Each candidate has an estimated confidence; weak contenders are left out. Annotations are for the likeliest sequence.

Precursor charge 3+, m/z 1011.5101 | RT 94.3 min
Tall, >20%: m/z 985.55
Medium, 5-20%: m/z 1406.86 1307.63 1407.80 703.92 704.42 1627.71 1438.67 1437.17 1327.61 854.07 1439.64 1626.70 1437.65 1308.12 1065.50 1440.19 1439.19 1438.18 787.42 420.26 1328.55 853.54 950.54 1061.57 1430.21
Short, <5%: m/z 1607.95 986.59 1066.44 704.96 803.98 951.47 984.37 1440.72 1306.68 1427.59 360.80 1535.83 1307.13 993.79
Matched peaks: y3++ 360.80; y6 1061.57; y9 1406.86; y9++ 703.92; y10 1535.83; y19++ 1307.63; b1 420.26; b4 787.42; b5 950.54; b6 1065.50; b8 1327.61; b11 1626.70; b5 isotope 951.47; b6 isotope 1066.44; b8 isotope 1328.55; y9 isotope 1407.80
Proposed peptide: (+304.21)-DGFYYDFDVAEPFTPEDLK(+304.21)R (99%)
Calculated mass: 3031.5100 Da; Mass error: -0.5 ppm; Share of listed intensity explained: 36%; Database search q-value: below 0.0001; Taxon: Streptomyces formicae; Precursor neutral mass: 3031.508 Da; Residues whose order the peaks leave open: G2-Y4, F7-D8, V9-A10, P12-T14, P15-D17, L18-R20

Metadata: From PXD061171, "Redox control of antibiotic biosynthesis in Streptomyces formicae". Organism: Streptomyces formicae. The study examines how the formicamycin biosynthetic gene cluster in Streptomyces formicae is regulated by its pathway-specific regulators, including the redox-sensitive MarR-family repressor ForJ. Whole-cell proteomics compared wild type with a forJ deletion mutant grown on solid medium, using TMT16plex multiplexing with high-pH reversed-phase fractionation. The sample: material: whole-cell biomass; medium: SFM agar; time: 5 days growth. Enzyme used for proteolysis: trypsin. Fragmentation was carried out by CID, with Orbitrap Eclipse as the instrument. Low-resolution MS/MS; allow 0.5 m/z on fragment masses.